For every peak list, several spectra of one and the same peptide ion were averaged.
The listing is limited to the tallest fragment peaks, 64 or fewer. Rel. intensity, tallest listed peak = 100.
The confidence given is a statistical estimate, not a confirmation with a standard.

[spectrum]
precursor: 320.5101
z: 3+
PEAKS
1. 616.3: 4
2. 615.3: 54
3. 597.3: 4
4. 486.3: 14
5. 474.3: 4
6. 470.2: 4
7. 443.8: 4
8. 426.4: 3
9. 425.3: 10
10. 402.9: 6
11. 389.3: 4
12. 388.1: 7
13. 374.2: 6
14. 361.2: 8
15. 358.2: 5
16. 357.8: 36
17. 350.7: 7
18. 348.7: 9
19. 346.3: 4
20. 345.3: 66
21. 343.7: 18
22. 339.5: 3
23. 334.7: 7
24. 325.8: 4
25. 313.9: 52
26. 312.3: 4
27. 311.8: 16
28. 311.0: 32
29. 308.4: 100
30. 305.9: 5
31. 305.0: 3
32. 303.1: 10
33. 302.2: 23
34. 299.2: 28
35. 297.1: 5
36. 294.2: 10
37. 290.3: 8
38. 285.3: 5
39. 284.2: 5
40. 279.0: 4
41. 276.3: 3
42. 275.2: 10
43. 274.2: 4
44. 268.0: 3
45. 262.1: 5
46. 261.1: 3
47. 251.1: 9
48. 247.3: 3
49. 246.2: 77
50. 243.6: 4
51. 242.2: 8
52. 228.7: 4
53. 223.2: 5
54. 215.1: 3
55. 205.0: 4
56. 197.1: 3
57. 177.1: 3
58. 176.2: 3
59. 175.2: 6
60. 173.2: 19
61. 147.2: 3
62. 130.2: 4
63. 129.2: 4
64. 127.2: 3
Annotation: 175.2 -> y(1); 246.2 -> y(2); 345.3 -> y(3); 173.2 -> y(3)^2; 474.3 -> y(4); 302.2 -> y(5)^2; 242.2 -> b(2); 486.3 -> b(4); 615.3 -> b(5); 308.4 -> b(5)^2; 357.8 -> b(6)^2; 299.2 -> b(5)-H2O^2; 348.7 -> b(6)-H2O^2; 616.3 -> b(5) 13C
Peptide call: KLDEEVAR, probability 99%
Modifications: none
Chemical formula: C40H70N12O15
Calculated monoisotopic mass: 958.5084 Da
Intensity explained: 57%
Protein match: Adenosylhomocysteinase (pi047, O13639)
Location: 390-397
Species: Schizosaccharomyces pombe

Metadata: organism=Schizosaccharomyces pombe. Fragment ions were generated by CID. Fragments were measured at unit resolution, so match them within 0.5 m/z.